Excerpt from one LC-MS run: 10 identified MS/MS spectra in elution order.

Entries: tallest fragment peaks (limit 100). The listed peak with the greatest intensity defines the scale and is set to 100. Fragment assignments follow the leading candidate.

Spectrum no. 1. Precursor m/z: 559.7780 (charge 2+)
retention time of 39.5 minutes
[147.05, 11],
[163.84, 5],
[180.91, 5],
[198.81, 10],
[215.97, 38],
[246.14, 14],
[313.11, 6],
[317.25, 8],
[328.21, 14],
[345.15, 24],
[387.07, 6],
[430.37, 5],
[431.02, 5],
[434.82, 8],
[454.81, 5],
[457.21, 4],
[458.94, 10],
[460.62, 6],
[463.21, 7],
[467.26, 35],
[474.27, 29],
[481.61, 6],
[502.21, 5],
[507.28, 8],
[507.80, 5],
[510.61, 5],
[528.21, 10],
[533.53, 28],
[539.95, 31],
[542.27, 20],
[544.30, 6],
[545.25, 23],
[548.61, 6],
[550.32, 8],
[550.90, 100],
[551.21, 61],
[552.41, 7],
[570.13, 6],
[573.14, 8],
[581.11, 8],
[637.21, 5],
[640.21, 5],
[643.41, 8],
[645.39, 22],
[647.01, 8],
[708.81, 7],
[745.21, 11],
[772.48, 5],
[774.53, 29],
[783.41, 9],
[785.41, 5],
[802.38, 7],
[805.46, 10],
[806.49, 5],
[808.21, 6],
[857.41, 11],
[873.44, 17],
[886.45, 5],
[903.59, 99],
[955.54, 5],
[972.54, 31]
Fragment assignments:
147.05	y1
246.14	y2
430.37	y4
544.30	y5
645.39	y6
774.53	y7
903.59	y8
215.97	b2
345.15	b3
474.27	b4
802.38	b7
873.44	b8
972.54	b9
886.45	y8-NH3
328.21	b3-NH3
457.21	b4-NH3
785.41	b7-NH3
955.54	b9-NH3
550.90	p-H2O++
What it could be:
1. SQEETNLAVK, 99%
Error: -17.9 ppm | Share of listed intensity explained: 51%

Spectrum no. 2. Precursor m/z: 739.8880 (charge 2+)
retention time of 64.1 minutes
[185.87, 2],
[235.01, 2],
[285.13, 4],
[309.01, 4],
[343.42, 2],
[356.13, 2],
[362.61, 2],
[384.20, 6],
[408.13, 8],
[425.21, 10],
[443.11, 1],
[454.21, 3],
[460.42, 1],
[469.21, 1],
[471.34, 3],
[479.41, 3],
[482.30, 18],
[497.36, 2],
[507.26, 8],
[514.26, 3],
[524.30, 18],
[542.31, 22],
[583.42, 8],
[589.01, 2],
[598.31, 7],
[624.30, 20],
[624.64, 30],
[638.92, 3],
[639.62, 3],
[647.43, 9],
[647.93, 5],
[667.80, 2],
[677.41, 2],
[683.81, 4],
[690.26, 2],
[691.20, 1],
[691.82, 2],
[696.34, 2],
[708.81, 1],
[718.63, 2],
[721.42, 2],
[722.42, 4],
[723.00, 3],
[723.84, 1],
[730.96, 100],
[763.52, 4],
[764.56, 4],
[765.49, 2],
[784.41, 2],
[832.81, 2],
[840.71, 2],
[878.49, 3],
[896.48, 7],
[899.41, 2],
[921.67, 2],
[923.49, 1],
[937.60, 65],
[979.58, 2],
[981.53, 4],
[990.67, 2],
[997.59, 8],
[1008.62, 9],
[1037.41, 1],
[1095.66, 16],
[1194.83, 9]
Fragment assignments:
482.30	y4
583.42	y5
937.60	y9
1008.62	y10
1095.66	y11
1194.83	y12
647.43	y13++
285.13	b3
384.20	b4
471.34	b5
542.31	b6
896.48	b10
997.59	b11
454.21	b5-NH3
524.30	b6-H2O
878.49	b10-H2O
514.26	a6
730.96	p-H2O++
What it could be:
1. GQVVSAPGSITPHTK, 99%
Error: -18.5 ppm | Share of listed intensity explained: 64% | Source protein: Elongation factor Tu (tuf_2, A0A5K7ZFM5) | Location: 293-307

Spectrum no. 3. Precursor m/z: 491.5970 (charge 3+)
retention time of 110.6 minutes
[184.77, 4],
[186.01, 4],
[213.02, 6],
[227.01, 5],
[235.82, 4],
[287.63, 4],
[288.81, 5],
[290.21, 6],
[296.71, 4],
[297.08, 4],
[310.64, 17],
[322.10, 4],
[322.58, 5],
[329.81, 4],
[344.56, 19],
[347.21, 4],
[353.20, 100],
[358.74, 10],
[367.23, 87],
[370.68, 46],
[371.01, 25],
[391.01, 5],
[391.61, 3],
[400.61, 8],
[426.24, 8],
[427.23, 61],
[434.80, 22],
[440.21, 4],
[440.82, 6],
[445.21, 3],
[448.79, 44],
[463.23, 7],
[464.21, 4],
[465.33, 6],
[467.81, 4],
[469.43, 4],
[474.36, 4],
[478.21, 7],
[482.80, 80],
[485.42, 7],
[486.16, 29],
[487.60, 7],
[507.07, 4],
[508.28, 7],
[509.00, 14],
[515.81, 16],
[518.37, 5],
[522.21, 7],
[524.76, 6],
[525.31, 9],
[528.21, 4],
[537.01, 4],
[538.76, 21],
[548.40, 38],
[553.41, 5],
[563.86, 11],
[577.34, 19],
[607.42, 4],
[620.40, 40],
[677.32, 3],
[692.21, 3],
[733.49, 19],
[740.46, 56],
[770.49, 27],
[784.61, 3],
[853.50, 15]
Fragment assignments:
347.21	y3
577.34	y5
740.46	y6
370.68	y6++
853.50	y7
427.23	y7++
310.64	b6++
733.49	b7
367.23	b7++
448.79	b8++
563.86	b10++
620.40	b6 or b11++
What it could be:
1. GQHALIIYDDLSK, 99%
Error: +1.4 ppm | Share of listed intensity explained: 41%

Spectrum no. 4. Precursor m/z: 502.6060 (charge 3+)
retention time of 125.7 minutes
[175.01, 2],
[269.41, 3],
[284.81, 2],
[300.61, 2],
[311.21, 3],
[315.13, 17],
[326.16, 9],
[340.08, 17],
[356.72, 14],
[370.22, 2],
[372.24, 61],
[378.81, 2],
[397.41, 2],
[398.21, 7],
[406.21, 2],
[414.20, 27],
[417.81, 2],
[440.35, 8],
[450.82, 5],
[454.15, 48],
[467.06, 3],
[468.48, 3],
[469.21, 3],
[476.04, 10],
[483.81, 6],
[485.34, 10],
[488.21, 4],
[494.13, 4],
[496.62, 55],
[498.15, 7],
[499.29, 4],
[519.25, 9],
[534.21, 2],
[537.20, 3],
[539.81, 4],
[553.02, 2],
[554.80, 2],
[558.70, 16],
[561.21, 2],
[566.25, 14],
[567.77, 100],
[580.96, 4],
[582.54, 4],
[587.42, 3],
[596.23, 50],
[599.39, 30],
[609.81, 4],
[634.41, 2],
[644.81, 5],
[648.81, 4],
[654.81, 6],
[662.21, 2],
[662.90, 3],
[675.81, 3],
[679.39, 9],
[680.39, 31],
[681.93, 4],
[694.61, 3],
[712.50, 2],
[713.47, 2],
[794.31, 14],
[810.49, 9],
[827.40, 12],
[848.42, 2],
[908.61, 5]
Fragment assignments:
315.13	y3
372.24	y4
485.34	y5
599.39	y6
712.50	y7
356.72	y7++
827.40	y8
414.20	y8++
609.81	y11++
566.25	b4
679.39	b5
340.08	b5++
794.31	b6
454.15	b7++
567.77	b9++
596.23	b10++
644.81	b11++
680.39	b12++
810.49	y8-NH3
558.70	b9-H2O++
496.62	p-H2O+++
What it could be:
1. RMDYIDINLGPAK, 99%
Error: +16.8 ppm | Share of listed intensity explained: 77%

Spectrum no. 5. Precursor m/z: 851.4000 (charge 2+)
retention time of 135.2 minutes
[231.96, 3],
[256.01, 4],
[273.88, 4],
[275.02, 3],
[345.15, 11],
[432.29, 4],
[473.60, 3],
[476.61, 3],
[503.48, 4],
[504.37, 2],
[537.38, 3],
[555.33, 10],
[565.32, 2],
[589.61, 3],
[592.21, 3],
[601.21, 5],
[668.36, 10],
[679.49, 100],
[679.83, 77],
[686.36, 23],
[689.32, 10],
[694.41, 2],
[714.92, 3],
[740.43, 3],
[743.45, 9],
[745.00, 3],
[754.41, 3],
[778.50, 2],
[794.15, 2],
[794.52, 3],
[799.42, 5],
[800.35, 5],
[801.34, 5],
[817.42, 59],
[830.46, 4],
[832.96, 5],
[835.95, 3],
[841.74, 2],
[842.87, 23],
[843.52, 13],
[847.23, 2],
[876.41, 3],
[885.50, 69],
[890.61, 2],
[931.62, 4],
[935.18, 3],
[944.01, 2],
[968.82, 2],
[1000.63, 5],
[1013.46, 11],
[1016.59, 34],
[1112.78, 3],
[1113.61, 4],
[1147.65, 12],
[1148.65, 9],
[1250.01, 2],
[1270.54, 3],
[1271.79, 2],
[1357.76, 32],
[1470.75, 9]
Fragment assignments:
432.29	y4
503.48	y5
689.32	y7
885.50	y9
1016.59	y10
1147.65	y11
1357.76	y13
679.49	y13++
714.92	y14++
743.45	y15++
794.15	y16++
345.15	b4
555.33	b6
686.36	b7
817.42	b8
1013.46	b10
1270.54	b13
1470.75	b15
537.38	b6-H2O
668.36	b7-H2O
799.42	b8-H2O
1148.65	y11 isotope
What it could be:
1. DTGAPIMMPVGEASLGR, 99%
Error: -21.8 ppm | Share of listed intensity explained: 66% | Source protein: ATP synthase subunit beta (atpD, A0A5K7ZZH6) | Location: 78-94

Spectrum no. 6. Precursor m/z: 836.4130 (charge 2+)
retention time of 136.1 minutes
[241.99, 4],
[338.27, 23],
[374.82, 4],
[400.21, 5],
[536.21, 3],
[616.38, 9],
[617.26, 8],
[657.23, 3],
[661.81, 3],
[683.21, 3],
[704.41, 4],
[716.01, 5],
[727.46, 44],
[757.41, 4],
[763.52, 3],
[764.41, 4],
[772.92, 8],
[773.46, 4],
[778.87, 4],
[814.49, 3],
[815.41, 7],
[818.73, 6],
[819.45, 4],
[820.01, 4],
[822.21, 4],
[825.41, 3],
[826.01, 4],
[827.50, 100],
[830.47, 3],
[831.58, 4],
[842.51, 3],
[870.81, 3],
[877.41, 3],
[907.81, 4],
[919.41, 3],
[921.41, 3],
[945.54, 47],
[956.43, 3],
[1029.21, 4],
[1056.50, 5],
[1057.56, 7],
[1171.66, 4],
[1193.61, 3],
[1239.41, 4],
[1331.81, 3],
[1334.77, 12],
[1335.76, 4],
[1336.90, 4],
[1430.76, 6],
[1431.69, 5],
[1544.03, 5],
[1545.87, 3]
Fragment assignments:
338.27	y2
727.46	y5
842.51	y6
1171.66	y9
1430.76	y12
716.01	y12++
400.21	b4
616.38	b6
830.47	b8
945.54	b9
1334.77	b12
825.41	y6-NH3
827.50	p-H2O++
1335.76	b12 isotope
1431.69	y12 isotope
What it could be:
1. KITGTDTIDFLEYR, 99%
Error: -24.0 ppm | Share of listed intensity explained: 64%

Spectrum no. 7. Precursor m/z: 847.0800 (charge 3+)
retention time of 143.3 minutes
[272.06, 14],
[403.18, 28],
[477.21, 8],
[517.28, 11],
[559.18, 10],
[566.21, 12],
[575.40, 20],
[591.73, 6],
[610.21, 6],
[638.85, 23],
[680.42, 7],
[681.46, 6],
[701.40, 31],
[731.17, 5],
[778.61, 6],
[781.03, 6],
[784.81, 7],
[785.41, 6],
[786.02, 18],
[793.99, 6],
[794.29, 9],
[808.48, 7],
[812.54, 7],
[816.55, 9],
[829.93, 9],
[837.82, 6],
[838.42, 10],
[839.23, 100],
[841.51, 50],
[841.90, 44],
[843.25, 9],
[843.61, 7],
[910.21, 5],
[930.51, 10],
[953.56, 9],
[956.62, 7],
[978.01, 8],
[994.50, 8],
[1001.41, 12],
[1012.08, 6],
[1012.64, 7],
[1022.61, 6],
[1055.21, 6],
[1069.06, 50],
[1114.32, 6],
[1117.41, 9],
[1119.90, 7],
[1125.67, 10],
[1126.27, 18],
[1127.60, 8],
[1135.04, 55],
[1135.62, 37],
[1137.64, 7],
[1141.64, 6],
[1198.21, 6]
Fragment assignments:
272.06	y2
403.18	y3
517.28	y4
680.42	y5
953.56	y7
477.21	y7++
591.73	y9++
843.25	y13++
559.18	b11++
794.29	b15++
930.51	b17++
1012.08	b18++
1069.06	b19++
1135.04	b20++
1125.67	b20-H2O++
786.02	y12++ or y20+++
841.51	p-H2O+++
What it could be:
1. LANKIDAGADFIQTQC(cam)IYNMPR, 90%
Error: -7.0 ppm | Share of listed intensity explained: 38%

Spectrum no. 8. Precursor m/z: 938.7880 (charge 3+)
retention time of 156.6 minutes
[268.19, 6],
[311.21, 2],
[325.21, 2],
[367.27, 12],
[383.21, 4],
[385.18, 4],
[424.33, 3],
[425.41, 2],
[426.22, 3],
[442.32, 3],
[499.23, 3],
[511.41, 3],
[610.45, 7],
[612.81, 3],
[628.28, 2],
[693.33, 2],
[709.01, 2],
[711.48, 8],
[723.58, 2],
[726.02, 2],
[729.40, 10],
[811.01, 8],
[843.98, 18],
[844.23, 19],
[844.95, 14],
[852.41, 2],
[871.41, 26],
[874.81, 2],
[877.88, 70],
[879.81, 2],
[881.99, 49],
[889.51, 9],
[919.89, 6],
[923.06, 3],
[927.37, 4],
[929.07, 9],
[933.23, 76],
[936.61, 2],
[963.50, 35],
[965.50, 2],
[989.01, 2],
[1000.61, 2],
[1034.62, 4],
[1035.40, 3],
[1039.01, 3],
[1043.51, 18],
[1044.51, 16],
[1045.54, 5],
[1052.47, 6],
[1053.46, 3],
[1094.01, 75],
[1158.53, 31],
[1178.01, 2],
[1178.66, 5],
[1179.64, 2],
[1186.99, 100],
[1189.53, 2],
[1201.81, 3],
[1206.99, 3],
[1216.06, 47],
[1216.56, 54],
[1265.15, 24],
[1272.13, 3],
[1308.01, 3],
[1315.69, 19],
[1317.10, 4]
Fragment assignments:
881.99	y14++
963.50	y15++
1043.51	y16++
1094.01	y17++
1158.53	y18++
1186.99	y19++
1265.15	y21++
843.98	y21+++
1315.69	y22++
877.88	y22+++
385.18	b4
442.32	b5
499.23	b6
628.28	b7
729.40	b8
889.51	b9
1052.47	b10
1272.13	b22++
268.19	b3-H2O
367.27	b4-H2O
424.33	b5-H2O
711.48	b8-H2O
871.41	b9-H2O
1053.46	b10 isotope
What it could be:
1. AITVGGETC(cam)YPFYQFEGEMPHKPR, 90%
Error: +17.0 ppm | Share of listed intensity explained: 61% | Source protein: CO dehydrogenase/acetyl-CoA synthase delta subunit TIM barrel domain-containing protein (DSCW_28510, A0A5K7ZAF3) | Location: 25-48

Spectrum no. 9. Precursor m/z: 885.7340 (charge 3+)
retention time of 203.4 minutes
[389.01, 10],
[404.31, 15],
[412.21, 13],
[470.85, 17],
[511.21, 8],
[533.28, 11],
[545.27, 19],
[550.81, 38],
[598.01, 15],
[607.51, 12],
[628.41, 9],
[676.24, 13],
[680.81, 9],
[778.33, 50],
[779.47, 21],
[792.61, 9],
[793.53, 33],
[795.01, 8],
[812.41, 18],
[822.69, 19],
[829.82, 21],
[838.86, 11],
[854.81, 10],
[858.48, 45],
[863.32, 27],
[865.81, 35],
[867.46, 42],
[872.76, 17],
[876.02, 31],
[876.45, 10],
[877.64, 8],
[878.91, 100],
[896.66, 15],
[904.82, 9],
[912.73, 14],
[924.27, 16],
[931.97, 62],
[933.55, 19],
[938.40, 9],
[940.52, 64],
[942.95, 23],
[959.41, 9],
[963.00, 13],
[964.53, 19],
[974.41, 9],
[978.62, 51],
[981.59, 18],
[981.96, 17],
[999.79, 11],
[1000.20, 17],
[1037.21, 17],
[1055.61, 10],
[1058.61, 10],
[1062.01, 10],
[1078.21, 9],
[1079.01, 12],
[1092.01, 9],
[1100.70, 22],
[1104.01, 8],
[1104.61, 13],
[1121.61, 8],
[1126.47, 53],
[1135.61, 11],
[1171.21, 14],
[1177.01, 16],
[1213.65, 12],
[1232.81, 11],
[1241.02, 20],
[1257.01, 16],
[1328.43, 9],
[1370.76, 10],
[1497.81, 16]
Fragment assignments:
404.31	y3
533.28	y4
793.53	y6
940.52	y7
470.85	y7++
1100.70	y8
550.81	y8++
1213.65	y9
607.51	y9++
838.86	y13++
1055.61	y17++
778.33	b14++
858.48	b15++
931.97	b16++
1062.01	b18++
1126.47	b19++
1241.02	b21++
What it could be:
1. DIGLFNGYVDSNFIC(cam)FPYETQR, 90%
Error: -11.7 ppm | Share of listed intensity explained: 34% | Source protein: Heterodisulfide reductase subunit A (DSCW_40220, A0A5K7Z7A9) | Location: 489-510

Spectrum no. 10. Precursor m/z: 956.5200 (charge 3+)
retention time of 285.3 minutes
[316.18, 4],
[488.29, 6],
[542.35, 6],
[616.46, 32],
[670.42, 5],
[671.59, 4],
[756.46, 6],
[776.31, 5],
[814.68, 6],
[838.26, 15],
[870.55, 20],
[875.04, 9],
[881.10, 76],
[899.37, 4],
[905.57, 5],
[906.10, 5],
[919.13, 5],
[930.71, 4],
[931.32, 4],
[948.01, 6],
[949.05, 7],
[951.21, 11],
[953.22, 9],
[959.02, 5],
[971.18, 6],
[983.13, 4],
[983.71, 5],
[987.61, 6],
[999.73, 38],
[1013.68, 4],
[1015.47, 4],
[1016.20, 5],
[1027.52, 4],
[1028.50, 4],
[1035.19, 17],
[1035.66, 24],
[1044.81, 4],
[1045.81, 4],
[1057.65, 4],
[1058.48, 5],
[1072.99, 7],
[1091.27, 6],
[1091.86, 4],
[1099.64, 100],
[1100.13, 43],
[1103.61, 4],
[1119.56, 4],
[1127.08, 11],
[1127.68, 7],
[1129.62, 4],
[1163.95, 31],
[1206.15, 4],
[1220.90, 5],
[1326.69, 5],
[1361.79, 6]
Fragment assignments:
616.46	y5
905.57	y16++
971.18	y17++
999.73	y18++
1035.19	y19++
1099.64	y20++
1163.95	y21++
542.35	b5
670.42	b6
870.55	b8
1058.48	b10
1129.62	b11
1127.08	b21++
What it could be:
1. LDEALKEAGMALDIVVEILLDREIAK, 90%
Error: -12.0 ppm | Share of listed intensity explained: 44%

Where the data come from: This sample is of Desulfosarcina variabilis str. Montpellier origin. The sample: strain: 3be13; material: cell pellet. Enzyme: trypsin. MS used: Bruker Daltonics amaZon series. Low-resolution MS/MS; allow 0.5 m/z on fragment masses.